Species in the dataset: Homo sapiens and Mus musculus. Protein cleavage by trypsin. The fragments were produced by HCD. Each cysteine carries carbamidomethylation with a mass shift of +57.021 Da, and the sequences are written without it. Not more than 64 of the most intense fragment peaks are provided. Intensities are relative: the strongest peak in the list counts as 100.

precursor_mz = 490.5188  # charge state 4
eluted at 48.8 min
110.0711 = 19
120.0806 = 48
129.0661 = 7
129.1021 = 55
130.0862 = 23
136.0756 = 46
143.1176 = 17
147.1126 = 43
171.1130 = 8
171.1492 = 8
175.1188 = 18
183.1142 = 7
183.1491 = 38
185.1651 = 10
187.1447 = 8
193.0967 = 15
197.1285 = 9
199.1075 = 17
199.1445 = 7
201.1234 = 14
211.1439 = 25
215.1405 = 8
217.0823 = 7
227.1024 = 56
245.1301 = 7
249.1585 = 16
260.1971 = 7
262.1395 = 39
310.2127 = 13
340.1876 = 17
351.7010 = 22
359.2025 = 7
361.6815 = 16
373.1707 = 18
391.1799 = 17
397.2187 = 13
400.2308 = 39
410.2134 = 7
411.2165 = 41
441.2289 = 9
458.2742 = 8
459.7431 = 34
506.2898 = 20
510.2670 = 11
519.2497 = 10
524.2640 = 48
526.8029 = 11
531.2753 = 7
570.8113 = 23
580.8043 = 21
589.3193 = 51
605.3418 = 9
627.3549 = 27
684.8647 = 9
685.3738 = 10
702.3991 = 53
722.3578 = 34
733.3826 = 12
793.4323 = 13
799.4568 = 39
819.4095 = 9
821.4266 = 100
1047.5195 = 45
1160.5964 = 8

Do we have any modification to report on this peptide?
The answer is no.

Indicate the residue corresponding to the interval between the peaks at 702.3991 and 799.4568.
The gap equals 97.0577 and corresponds to proline (P), which has a residue mass of 97.0528.

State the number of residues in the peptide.
Residue count: 17.

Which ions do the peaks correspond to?
147.11: y1 +K; 262.14: y2 +D; 391.18: y3 +E; 589.32: y5 +VV; 702.40: y6 +L; 351.70: y6(2+); 799.46: y7 +P; 400.23: y7(2+); 722.36: b6; 361.68: b6(2+); 821.43: b7 +V; 411.22: b7(2+); 459.74: b8(2+) +P; 1047.52: b9 +E; 524.26: b9(2+); 1160.60: b10 +L; 580.80: b10(2+); 129.10: y1-18; 130.09: y1-17; 373.17: y3-18; 685.37: y6-17; 793.43: a7; 171.15: VV-28 internal; 183.15: LP-28 internal; 197.13: VP internal; 199.11: PE-28 internal; 199.14: VV internal; 211.14: LP internal; 227.10: PE internal; 310.21: PLV internal; 340.19: PEL internal; 110.07: immonium H

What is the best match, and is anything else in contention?
GHRIEEVPELPLVVEDK
How sure: 0.99

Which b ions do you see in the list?
b6, b7, b8, b9 and b10.

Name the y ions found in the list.
y1, y2, y3, y5, y6 and y7.